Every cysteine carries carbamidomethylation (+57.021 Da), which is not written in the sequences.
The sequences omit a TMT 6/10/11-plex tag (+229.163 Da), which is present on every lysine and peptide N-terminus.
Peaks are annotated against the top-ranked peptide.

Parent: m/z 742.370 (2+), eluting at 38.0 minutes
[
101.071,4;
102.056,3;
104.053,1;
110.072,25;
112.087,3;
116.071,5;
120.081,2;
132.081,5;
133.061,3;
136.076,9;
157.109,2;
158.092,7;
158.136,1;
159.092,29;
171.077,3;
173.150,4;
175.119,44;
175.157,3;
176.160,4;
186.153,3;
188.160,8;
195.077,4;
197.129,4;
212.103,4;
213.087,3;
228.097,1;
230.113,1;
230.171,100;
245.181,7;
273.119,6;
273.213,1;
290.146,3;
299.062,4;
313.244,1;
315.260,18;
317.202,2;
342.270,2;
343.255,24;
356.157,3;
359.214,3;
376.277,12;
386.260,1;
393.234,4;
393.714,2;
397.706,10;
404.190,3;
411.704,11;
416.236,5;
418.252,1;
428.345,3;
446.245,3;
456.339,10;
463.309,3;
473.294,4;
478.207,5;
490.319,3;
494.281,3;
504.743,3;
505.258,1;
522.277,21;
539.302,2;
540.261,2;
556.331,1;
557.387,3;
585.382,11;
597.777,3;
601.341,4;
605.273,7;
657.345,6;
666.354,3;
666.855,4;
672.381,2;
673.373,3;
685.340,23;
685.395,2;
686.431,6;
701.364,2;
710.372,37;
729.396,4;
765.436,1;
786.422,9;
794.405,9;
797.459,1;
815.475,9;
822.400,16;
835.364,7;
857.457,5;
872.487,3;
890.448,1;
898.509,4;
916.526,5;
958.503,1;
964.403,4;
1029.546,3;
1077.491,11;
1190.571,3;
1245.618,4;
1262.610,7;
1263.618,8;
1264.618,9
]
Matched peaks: y1 +R 175.119 | y2 +D 290.146 | b1 +I 343.255 | b2 +I 456.339 | b3 +E 585.382 | b4 +T 686.431 | b5 +E 815.475 | b6 +T 916.526 | y1-H2O 157.109 | y1-NH3 158.092 | y2-NH3 273.119 | y5-CH4SO 605.273 | y7-CH4SO 835.364 | y8-CH4SO 964.403 | y9-CH4SO 1077.491 | b5-H2O 797.459 | b6-H2O 898.509 | b7-H2O 1029.546 | b9-CH4SO 1245.618 | a1 315.260 | a2 428.345 | a3 557.387 | precursor-CH4SO^2+ 710.372 | imm(E) 102.056 | imm(M) 104.053 | imm(R-NH3) 112.087 | cleaved tag 230.171
Interpretation: IIETETMM[Oxidation]DR, probability 70% or IIETETM[Oxidation]MDR, probability 30%
From protein: Armadillo repeat-containing protein 8 (Armc8, Q9DBR3) | Protein positions: 379-388 | Protein's organism: Mus musculus

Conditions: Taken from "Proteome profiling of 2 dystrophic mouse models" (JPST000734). The analysed material came from Mus musculus. Protein digestion was performed with trypsin. MS2 spectra: HCD, acquired on Q Exactive.